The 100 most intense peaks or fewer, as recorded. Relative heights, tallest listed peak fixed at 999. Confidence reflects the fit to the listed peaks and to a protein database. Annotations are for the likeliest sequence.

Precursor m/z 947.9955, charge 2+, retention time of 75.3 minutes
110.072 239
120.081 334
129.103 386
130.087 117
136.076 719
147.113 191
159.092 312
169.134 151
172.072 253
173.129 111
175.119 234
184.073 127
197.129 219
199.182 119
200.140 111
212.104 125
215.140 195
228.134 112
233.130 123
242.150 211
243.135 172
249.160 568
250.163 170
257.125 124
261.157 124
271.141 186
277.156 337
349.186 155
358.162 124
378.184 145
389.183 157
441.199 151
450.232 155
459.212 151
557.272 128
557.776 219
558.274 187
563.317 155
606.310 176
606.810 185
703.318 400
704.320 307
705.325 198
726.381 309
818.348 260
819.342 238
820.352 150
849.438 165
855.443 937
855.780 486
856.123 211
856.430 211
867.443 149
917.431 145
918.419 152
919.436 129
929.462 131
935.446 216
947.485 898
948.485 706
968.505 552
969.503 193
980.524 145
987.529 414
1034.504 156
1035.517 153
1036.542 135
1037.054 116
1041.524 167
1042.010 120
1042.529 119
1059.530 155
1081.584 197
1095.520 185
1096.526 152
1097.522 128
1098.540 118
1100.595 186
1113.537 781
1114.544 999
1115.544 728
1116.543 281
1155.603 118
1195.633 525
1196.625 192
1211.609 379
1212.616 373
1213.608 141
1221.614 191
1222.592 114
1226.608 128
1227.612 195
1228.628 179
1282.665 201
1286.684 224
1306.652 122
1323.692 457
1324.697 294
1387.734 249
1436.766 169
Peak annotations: 136.076 -> immonium Y, 175.119 -> y1, 215.140 -> a2, 243.135 -> b2, 349.186 -> y3, 358.162 -> b3, 441.199 -> b4-H2O, 450.232 -> y4, 459.212 -> b4, 563.317 -> y5, 726.381 -> y6, 968.505 -> y8, 969.503 -> y8 iso1, 1081.584 -> y9, 1195.633 -> y10, 1306.652 -> y11-NH3, 1323.692 -> y11, 1324.697 -> y11 iso1, 1436.766 -> y12
Proposed sequence: LEDTLQNLLEYLTSSR
Chance of being right: 99%
Modifications: none; Chemical formula: C82H135N21O30; Precursor error: +4.3 ppm; Share of listed intensity explained: 20%; Cleavages seen: 12 of 15; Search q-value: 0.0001; Taxon: Danio rerio; Neutral mass: 1893.976 Da

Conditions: The biological material was derived from Danio rerio. Sample conditions: material: gastrointestinal tract. The proteins had been digested by trypsin. Precursors were fragmented using HCD; instrument: Q Exactive HF.